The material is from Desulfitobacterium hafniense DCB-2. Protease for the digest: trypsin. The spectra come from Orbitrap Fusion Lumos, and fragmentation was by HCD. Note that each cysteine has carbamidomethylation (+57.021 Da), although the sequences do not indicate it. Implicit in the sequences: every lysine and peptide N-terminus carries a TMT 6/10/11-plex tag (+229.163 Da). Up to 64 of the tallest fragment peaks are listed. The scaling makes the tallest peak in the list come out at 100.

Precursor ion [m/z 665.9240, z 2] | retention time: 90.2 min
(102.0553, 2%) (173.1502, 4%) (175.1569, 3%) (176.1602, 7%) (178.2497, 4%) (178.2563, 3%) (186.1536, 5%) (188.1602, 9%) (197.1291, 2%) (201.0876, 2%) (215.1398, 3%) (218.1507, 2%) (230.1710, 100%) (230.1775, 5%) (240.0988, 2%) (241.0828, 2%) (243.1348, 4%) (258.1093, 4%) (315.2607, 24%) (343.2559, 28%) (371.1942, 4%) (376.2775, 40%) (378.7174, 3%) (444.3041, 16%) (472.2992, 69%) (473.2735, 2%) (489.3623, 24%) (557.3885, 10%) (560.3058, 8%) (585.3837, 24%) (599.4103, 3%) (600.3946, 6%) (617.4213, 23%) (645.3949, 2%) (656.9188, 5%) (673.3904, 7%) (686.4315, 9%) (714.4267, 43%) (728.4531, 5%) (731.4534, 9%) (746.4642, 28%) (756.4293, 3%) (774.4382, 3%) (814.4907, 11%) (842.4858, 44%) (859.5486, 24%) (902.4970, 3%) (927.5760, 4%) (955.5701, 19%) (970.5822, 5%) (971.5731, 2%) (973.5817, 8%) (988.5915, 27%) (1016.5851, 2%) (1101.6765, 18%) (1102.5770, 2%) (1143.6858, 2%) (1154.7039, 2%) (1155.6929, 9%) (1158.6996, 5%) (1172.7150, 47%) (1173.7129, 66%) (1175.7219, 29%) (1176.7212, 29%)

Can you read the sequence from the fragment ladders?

The 2+ precursor at m/z 665.9240 corresponds to a neutral mass of 1329.833 Da.

The y ions, taken from the C-terminus, build up from water plus a proton (19.018):
y1 376.2775: +357.2597 = K(+229.16)
y2 489.3623: +113.0848 = L/I
y3 617.4213: +128.0590 = Q
y4 746.4642: +129.0429 = E
y5 859.5486: +113.0844 = L/I
y6 988.5915: +129.0429 = E
The whole peptide (MH+) lies 342.25 above the last y ion, matching L/I with the terminal +229.16

b ladder, starting at 1.007 for a proton, read from the N-terminus:
b1 343.2559: +342.2486 = L/I with the terminal +229.16
b2 472.2992: +129.0433 = E
b3 585.3837: +113.0845 = L/I
b4 714.4267: +129.0430 = E
b5 842.4858: +128.0591 = Q
b6 955.5701: +113.0843 = L/I
From the end of the b ladder to the whole peptide (MH+, less water): 357.26 = K(+229.16)

Record: peptide LEIEQLK, matched; mass 1329.827 Da, calculated. The mass differences alone cannot distinguish L from I.

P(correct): 0.99
Peak labels: imm. E at 102.0553, internal EI-CO at 215.1398, whole tag at 230.1710, internal EQ-H2O at 240.0988, internal EI at 243.1348, internal EQ at 258.1093, a1 at 315.2607, b1 at 343.2559, internal IEQ at 371.1942, y1 at 376.2775, a2 at 444.3041, b2 at 472.2992, y2 at 489.3623, a3 at 557.3885, b3 at 585.3837, y3-H2O at 599.4103, y3-NH3 at 600.3946, y3 at 617.4213, precursor-H2O²⁺ at 656.9188, a4 at 686.4315, b4 at 714.4267, y4-H2O at 728.4531, y4 at 746.4642, a5 at 814.4907, b5 at 842.4858, y5 at 859.5486, a6 at 927.5760, b6 at 955.5701, y6-H2O at 970.5822, y6-NH3 at 971.5731, y6 at 988.5915